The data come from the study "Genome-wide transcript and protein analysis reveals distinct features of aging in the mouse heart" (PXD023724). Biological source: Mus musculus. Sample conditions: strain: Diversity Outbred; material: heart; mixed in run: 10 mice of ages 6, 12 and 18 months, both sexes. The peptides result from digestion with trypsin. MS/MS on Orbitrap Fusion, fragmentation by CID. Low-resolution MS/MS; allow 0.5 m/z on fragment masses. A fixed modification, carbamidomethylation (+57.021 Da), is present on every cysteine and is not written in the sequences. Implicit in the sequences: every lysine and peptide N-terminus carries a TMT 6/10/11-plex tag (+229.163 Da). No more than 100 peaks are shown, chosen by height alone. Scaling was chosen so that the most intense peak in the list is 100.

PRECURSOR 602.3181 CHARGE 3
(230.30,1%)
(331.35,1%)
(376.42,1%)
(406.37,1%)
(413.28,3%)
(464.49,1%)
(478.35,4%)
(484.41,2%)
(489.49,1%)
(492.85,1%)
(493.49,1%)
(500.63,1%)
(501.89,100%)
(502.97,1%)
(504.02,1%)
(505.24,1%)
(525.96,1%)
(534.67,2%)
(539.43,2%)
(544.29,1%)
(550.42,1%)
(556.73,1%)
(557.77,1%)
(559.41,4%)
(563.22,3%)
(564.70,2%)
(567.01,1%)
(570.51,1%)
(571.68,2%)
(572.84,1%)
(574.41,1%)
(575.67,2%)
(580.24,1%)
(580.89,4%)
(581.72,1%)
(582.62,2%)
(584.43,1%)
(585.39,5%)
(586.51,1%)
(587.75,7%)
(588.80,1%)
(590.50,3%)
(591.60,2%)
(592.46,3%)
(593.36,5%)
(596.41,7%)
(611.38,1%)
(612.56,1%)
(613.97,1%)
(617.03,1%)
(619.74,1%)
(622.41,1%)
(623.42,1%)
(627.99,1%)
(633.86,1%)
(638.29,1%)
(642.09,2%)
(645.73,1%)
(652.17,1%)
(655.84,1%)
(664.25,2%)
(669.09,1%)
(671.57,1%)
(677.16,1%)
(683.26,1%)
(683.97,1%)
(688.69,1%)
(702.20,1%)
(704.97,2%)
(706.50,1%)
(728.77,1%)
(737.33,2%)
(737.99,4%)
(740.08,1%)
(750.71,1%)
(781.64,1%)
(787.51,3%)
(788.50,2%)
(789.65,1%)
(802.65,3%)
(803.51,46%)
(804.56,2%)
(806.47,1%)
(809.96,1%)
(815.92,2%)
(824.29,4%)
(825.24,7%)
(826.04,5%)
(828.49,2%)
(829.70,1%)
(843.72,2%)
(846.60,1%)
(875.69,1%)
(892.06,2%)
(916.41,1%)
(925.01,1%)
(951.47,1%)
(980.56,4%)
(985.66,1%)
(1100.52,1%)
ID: TFPLDVGSVVGYSGR, carrying a sodium ion in place of a proton (+21.982 Da) at an undetermined site [40%]
Measured neutral mass: 1803.932 Da
Fragment annotation: 478.35 b2; 559.41 y11^2; 596.41 precursor-H2O^3; 737.99 y14^2; 787.51 b13^2; 815.92 b14^2; 824.29 y8; 980.56 y10